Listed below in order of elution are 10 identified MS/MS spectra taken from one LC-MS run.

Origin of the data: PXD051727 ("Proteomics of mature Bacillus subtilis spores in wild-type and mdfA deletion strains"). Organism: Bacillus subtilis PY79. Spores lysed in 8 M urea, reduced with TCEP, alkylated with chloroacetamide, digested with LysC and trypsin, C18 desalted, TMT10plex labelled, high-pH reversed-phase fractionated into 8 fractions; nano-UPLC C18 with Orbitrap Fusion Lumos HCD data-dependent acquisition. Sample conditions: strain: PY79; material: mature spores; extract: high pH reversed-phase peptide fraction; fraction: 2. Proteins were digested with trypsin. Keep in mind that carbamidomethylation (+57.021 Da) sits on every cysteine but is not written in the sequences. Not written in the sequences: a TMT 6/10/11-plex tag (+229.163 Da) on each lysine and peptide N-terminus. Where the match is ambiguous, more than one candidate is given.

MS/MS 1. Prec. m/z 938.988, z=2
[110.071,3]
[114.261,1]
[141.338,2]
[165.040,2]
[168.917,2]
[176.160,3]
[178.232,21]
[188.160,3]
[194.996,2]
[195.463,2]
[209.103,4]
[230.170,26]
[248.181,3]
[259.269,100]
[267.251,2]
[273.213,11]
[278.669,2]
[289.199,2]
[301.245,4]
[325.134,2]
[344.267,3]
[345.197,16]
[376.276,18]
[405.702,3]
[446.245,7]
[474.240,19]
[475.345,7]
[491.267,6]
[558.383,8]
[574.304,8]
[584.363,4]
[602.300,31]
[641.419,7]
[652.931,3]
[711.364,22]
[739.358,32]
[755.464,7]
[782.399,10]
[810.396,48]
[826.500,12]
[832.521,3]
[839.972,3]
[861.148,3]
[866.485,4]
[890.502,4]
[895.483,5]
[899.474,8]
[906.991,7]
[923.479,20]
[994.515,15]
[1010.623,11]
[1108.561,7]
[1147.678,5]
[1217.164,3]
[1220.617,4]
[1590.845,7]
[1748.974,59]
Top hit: DEQHAIANM(ox)M(ox)VK
Est. probability: 99%
Calculated mass: 1875.9588 Da; Intensity explained: 49%; Protein match: Uncharacterized protein YmfJ (ymfJ, O31768); Protein's organism: Bacillus subtilis; Order not shown by the fragments: none
Explained peaks:
376.276: y1 +K
475.345: y2 +V
345.197: b1 +D
474.240: b2 +E
602.300: b3 +Q
739.358: b4 +H
810.396: b5 +A
923.479: b6 +I
994.515: b7 +A
1108.561: b8 +N
558.383: y3-CH4SO
890.502: y6-CH4SO
446.245: a2
574.304: a3
711.364: a4
782.399: a5
895.483: a6
906.991: parent-CH4SO²⁺
110.071: imm. H
230.170: cleaved tag

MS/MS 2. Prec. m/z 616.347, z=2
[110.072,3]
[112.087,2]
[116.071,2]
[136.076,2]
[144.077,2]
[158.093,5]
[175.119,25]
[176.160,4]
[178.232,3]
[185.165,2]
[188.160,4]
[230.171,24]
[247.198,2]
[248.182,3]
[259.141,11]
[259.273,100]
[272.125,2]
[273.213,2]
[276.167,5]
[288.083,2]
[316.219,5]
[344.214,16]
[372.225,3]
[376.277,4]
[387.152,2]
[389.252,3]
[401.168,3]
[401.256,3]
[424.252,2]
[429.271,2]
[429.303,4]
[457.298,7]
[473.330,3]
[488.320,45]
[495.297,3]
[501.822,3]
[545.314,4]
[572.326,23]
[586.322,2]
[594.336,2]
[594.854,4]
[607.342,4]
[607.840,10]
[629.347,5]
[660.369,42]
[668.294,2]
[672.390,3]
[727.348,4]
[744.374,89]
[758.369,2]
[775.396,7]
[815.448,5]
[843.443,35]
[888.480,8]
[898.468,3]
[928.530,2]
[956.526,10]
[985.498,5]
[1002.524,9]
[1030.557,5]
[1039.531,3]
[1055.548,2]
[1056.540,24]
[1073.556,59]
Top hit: NLDGDVITR
Est. probability: 99%
Calculated mass: 1230.6771 Da; Intensity explained: 59%; Protein match: Glutamine--fructose-6-phosphate aminotransferase [isomerizing] (glmS, P0CI73); Protein's organism: Bacillus subtilis; Order not shown by the fragments: none
Explained peaks:
175.119: y1 +R
276.167: y2 +T
389.252: y3 +I
488.320: y4 +V
660.369: y6 +GD
775.396: y7 +D
888.480: y8 +L
344.214: b1 +N
457.298: b2 +L
572.326: b3 +D
629.347: b4 +G
744.374: b5 +D
843.443: b6 +V
956.526: b7 +I
158.093: y1-NH3
259.141: y2-NH3
372.225: y3-NH3
586.322: y5-NH3
758.369: y7-NH3
727.348: b5-NH3
316.219: a1
429.303: a2
815.448: a6
928.530: a7
607.342: parent-H2O²⁺
272.125: internal-GDV
288.083: internal-DGD
387.152: internal-DGDV
401.168: internal-LDGD
112.087: imm. R-NH3
230.171: cleaved tag

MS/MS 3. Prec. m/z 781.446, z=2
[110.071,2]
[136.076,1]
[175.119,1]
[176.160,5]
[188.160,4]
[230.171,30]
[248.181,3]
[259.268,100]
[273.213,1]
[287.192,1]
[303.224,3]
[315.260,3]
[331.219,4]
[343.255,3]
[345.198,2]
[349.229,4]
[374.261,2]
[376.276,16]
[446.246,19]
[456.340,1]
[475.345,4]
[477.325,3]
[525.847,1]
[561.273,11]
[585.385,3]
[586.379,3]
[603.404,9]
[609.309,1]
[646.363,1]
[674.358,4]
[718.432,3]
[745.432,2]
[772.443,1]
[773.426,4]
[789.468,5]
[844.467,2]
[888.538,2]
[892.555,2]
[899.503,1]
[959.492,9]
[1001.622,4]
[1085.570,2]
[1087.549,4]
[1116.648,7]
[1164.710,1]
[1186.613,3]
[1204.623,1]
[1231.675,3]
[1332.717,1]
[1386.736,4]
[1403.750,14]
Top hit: ILEANEADTK
Est. probability: 90%
Calculated mass: 1560.8765 Da; Intensity explained: 21%; Protein match: Probable nitronate monooxygenase (yrpB, O05413); Protein's organism: Bacillus subtilis; Order not shown by the fragments: A4-E6, A7-D8
Explained peaks:
376.276: y1 +K
477.325: y2 +T
343.255: b1 +I
456.340: b2 +L
585.385: b3 +E
899.503: b6 +ANE
1085.570: b8 +AD
1186.613: b9 +T
646.363: y4-NH3
315.260: a1
772.443: parent-H2O²⁺
230.171: cleaved tag

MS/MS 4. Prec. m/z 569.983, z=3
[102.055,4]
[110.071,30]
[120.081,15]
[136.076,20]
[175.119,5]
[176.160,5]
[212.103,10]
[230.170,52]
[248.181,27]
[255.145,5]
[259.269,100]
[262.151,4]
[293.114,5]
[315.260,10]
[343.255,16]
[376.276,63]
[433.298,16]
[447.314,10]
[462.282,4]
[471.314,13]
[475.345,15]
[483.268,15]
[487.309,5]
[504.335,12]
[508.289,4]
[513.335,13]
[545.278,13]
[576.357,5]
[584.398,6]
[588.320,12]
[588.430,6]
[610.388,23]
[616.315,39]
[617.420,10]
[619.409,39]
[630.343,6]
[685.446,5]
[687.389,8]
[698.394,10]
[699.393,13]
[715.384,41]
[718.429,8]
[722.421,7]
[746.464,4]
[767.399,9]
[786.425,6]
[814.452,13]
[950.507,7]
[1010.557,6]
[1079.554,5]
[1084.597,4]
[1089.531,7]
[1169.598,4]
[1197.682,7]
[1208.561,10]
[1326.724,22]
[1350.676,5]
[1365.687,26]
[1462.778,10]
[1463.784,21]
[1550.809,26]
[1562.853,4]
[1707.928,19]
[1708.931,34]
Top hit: LPEEFEDSRK
Est. probability: 90%
Calculated mass: 1706.9245 Da; Intensity explained: 31%; Protein match: ATP phosphoribosyltransferase (hisG, O34520); Protein's organism: Bacillus subtilis; Order not shown by the fragments: P2-E4, F5-D7, S8-R9
Explained peaks:
376.276: y1 +K
619.409: y3 +SR
1010.557: y6 +FED
1365.687: y9 +PEE
343.255: b1 +L
698.394: b4 +PEE
1089.531: b7 +FED
315.260: a1
1707.928: parent
102.055: imm. E
120.081: imm. F
230.170: cleaved tag
1708.931: parent+i

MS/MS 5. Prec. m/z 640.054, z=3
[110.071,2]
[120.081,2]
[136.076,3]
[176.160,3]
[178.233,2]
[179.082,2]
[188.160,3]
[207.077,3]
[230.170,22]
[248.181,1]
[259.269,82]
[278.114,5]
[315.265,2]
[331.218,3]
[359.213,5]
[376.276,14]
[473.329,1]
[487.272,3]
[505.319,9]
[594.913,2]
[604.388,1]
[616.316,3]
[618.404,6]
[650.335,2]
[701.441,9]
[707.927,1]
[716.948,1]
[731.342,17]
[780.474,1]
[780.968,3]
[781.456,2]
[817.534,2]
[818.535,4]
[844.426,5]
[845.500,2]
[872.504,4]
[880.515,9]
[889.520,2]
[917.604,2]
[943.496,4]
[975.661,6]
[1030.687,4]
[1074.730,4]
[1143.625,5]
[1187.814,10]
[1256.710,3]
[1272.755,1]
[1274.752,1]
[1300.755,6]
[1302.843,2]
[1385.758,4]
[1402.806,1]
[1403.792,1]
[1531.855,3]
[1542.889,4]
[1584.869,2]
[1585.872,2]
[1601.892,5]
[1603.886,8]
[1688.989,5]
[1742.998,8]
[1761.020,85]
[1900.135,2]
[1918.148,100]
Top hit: EQEDIVKIEK
Est. probability: 99%
Calculated mass: 1917.1391 Da; Intensity explained: 43%; Protein match: PTS system glucose-specific EIICBA component (ptsG, P20166); Protein's organism: Bacillus subtilis; Order not shown by the fragments: none
Explained peaks:
376.276: y1 +K
505.319: y2 +E
618.404: y3 +I
975.661: y4 +K
1074.730: y5 +V
1187.814: y6 +I
1302.843: y7 +D
780.474: y9²⁺ +QE
359.213: b1 +E
487.272: b2 +Q
616.316: b3 +E
731.342: b4 +D
844.426: b5 +I
943.496: b6 +V
1300.755: b7 +K
1542.889: b9 +IE
707.927: y8-NH3²⁺
331.218: a1
1272.755: a7
1918.148: parent
230.170: cleaved tag

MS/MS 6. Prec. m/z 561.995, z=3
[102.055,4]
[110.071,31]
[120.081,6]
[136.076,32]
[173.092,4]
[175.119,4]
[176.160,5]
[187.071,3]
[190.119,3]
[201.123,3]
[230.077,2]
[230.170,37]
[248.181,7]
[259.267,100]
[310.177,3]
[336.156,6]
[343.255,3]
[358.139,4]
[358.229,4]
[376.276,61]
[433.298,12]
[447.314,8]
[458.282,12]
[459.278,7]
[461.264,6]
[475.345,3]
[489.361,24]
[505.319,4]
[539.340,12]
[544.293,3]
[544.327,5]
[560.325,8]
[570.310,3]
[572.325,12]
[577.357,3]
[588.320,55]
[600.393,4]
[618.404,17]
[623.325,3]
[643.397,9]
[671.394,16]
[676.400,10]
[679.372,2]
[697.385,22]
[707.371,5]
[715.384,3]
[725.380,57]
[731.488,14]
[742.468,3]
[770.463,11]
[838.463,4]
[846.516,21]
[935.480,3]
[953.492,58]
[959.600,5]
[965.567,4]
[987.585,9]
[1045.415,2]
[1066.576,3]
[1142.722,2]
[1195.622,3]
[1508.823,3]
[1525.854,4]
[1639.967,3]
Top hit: QTEHLDLELK
Est. probability: 99%
Calculated mass: 1682.9609 Da; Intensity explained: 56%; Protein match: Phosphoglucomutase (pgcA, P18159); Protein's organism: Bacillus subtilis; Order not shown by the fragments: none
Explained peaks:
376.276: y1 +K
489.361: y2 +L
618.404: y3 +E
731.488: y4 +L
846.516: y5 +D
959.600: y6 +L
358.229: b1 +Q
459.278: b2 +T
588.320: b3 +E
725.380: b4 +H
838.463: b5 +L
953.492: b6 +D
1066.576: b7 +L
1195.622: b8 +E
600.393: y3-H2O
570.310: b3-H2O
707.371: b4-H2O
935.480: b6-H2O
560.325: a3
697.385: a4
102.055: imm. E
110.071: imm. H
230.170: cleaved tag

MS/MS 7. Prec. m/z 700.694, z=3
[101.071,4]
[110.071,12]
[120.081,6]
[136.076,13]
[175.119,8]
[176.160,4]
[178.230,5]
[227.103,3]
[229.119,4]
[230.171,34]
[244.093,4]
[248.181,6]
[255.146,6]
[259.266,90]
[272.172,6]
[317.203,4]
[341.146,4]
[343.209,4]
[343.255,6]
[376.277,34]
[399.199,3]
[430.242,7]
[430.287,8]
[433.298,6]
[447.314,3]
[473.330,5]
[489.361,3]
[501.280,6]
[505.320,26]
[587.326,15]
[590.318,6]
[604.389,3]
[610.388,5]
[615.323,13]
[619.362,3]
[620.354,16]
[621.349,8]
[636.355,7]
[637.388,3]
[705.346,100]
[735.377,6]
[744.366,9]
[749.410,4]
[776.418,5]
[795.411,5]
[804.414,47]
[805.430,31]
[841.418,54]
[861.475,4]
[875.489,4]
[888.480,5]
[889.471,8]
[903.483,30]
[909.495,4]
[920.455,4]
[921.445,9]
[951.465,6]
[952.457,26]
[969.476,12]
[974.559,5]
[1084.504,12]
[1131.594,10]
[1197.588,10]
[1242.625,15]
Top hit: SLCDVVLDQPENASAPR
Est. probability: 99%
Calculated mass: 2099.0520 Da; Intensity explained: 56%; Protein match: Uncharacterized protein YwdI (ywdI, P39617); Protein's organism: Bacillus subtilis; Order not shown by the fragments: none
Explained peaks:
175.119: y1 +R
272.172: y2 +P
343.209: y3 +A
430.242: y4 +S
501.280: y5 +A
615.323: y6 +N
744.366: y7 +E
841.418: y8 +P
969.476: y9 +Q
1084.504: y10 +D
1197.588: y11 +L
317.203: b1 +S
430.287: b2 +L
590.318: b3 +C
705.346: b4 +D
804.414: b5 +V
903.483: b6 +V
1131.594: b8 +LD
255.146: y2-NH3
951.465: y9-H2O
952.457: y9-NH3
1242.625: b9-NH3
776.418: a5
875.489: a6
227.103: internal-PE
229.119: internal-LD
244.093: internal-DQ
341.146: internal-DQP
101.071: imm. Q
230.171: cleaved tag

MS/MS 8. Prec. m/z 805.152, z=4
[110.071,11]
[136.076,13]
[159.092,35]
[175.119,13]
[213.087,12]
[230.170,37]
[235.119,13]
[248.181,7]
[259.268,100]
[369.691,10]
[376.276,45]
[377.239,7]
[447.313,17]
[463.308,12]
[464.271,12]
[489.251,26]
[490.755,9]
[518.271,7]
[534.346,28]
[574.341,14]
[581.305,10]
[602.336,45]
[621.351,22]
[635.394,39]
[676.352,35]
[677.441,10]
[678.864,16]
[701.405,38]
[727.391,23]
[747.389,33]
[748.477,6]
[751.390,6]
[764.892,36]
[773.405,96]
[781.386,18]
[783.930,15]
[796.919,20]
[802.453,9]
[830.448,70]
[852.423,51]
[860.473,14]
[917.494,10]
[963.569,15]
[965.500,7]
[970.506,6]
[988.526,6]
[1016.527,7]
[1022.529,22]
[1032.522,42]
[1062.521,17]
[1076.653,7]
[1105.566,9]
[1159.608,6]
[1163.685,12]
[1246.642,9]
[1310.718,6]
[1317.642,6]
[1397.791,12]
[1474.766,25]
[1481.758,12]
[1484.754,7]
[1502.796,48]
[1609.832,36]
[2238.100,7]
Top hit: DGSIVEWTGDEDADTPHSITNITSAK
Est. probability: 99%
Calculated mass: 3216.5828 Da; Intensity explained: 35%; Protein match: Copper-binding protein CutI (cutI, P94431); Protein's organism: Bacillus subtilis; Order not shown by the fragments: D1-S3, T8-T15, P16-H17, T20-N21
Explained peaks:
376.276: y1 +K
447.313: y2 +A
534.346: y3 +S
635.394: y4 +T
748.477: y5 +I
963.569: y7 +TN
1076.653: y8 +I
1163.685: y9 +S
1397.791: y11 +PH
489.251: b3 +DGS
602.336: b4 +I
701.405: b5 +V
830.448: b6 +E
1016.527: b7 +W
574.341: a4
802.453: a6
988.526: a7
110.071: imm. H
159.092: imm. W
230.170: cleaved tag

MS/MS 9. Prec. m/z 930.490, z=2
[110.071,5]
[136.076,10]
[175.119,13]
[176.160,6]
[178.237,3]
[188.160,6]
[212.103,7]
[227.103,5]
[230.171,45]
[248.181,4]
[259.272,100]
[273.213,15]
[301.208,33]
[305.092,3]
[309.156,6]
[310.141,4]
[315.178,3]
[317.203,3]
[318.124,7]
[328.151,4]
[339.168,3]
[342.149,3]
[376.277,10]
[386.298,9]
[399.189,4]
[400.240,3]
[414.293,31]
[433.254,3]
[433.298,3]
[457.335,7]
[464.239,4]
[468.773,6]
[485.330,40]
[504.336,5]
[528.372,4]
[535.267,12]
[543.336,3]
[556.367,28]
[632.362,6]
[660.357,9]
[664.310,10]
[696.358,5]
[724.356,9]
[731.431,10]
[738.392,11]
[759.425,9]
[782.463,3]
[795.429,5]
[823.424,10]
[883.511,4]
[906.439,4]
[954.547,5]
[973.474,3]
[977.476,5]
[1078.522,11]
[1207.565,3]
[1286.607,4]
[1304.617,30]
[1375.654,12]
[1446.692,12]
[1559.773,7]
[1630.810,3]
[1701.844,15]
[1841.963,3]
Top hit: ALAAPETALEESLCR
Est. probability: 99%
Calculated mass: 1858.9662 Da; Intensity explained: 56%; Protein match: Surfactin synthase subunit 2 (srfAB, Q04747); Protein's organism: Bacillus subtilis; Order not shown by the fragments: L9-E10, S12-C14
Explained peaks:
175.119: y1 +R
535.267: y4 +SLC
664.310: y5 +E
906.439: y7 +LE
977.476: y8 +A
1078.522: y9 +T
1207.565: y10 +E
1304.617: y11 +P
1375.654: y12 +A
1446.692: y13 +A
1559.773: y14 +L
301.208: b1 +A
414.293: b2 +L
485.330: b3 +A
556.367: b4 +A
782.463: b6 +PE
883.511: b7 +T
954.547: b8 +A
318.124: y2-NH3
1286.607: y11-H2O
273.213: a1
386.298: a2
457.335: a3
528.372: a4
227.103: internal-PE
310.141: internal-PET-H2O
328.151: internal-PET
399.189: internal-APET
230.171: cleaved tag

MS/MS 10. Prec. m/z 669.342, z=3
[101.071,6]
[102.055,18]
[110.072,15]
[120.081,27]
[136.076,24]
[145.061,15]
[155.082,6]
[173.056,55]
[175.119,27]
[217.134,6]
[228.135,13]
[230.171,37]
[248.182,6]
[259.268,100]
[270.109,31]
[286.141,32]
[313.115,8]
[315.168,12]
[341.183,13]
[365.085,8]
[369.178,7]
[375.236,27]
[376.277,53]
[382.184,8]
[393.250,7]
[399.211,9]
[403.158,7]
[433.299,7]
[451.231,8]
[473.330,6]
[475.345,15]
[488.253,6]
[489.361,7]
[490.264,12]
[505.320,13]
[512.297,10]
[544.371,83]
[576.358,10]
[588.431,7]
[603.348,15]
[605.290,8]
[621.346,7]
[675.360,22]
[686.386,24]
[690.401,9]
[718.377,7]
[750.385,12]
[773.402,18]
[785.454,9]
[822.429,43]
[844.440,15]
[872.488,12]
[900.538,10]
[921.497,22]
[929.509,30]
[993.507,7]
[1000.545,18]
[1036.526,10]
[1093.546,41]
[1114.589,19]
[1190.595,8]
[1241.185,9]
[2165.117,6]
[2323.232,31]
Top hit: AQTNEAMEALIAETER
Est. probability: 90%
Calculated mass: 2004.9989 Da; Intensity explained: 12%; Protein match: Amidohydrolase AmhX (amhX, P54983); Protein's organism: Bacillus subtilis; Order not shown by the fragments: A1-E5, M7-L10, A12-E15
Explained peaks:
175.119: y1 +R
605.290: y5
718.377: y6 +I
773.402: b5
844.440: b6 +A
101.071: imm. Q
102.055: imm. E
230.171: cleaved tag